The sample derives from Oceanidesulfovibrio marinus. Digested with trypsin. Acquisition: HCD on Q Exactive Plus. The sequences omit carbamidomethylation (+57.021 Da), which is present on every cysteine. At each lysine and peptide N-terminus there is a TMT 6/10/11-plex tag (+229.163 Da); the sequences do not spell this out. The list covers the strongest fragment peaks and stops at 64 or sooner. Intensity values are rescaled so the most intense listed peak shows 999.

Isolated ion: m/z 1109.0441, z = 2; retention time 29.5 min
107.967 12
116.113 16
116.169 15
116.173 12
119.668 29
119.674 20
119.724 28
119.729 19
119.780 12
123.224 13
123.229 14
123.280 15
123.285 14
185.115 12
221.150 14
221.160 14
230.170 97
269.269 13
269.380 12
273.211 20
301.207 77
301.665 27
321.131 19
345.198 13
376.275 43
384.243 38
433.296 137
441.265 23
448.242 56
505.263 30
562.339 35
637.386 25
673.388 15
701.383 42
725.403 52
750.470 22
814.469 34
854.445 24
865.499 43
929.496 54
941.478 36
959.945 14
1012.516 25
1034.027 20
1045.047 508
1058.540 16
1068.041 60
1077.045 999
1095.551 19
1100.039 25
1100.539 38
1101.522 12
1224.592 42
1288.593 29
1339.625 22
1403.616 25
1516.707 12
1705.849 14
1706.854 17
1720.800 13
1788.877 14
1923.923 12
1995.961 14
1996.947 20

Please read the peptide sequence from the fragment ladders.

Neutral precursor mass: 2216.074 Da, from m/z 1109.0441 at charge 2+.

From the C-terminus, the y series, with water plus one proton (19.018) as its origin:
y1 376.275: +357.257 = K(+229.16)
y2 433.296: +57.021 = G
y3 562.339: +129.043 = E
y4 725.403: +163.064 = Y
y5 854.445: +129.042 = E
y6 941.478: +87.033 = S
y7 1012.516: +71.038 = A
y9 1288.593: +276.077 = tentatively E + M(+15.99), order unknown
y10 1403.616: +115.023 = D
y11 1516.707: +113.091 = L/I
MH+ exceeds the last y ion by 700.37, corresponding to a gap (residues unknown)

Beginning at a proton (1.007), read the b ions from the N-terminus:
b1 301.207: +300.200 = A with the terminal +229.16
b2 448.242: +147.035 = M(+15.99)
b3 505.263: +57.021 = G
b5 701.383: +196.120 = tentatively P + V, order unknown
b6 814.469: +113.086 = L/I
b7 929.496: +115.027 = D
b8 1058.540: +129.044 = E

Between the cleavages of b 1058.540 and y 1012.516, by the precursor mass: 147.03 = M(+15.99)

Putting the steps together: AM(ox)G[gap 196.120]LDEM(ox)ASEYEGK. This is not a full sequence. L is written for L/I.

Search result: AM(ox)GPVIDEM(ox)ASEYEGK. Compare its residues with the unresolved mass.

196.120 Da is PV, whose residues add up to 196.121.
The peptide's calculated mass is 2216.075 Da.

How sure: very high, 99%
Identified fragments: y1 376.28 | y2 433.30 | y3 562.34 | y4 725.40 | y5 854.45 | y6 941.48 | y7 1012.52 | y9 1288.59 | y10 1403.62 | y11 1516.71 | b1 301.21 | b2 448.24 | b3 505.26 | b5 701.38 | b6 814.47 | b7 929.50 | b8 1058.54 | y8-CH4SO 1095.55 | y9-CH4SO 1224.59 | y10-CH4SO 1339.63 | y14-CH4SO 1705.85 | b2-CH4SO 384.24 | b3-CH4SO 441.27 | b5-CH4SO 637.39 | b6-CH4SO 750.47 | b7-CH4SO 865.50 | b14-CH4SO 1720.80 | a1 273.21 | a5 673.39 | parent-CH4SO++ 1077.05 | parent-H2O++ 1100.04 | parent-NH3++ 1100.54 | tag ion 230.17 | y14-CH4SO iso1 1706.85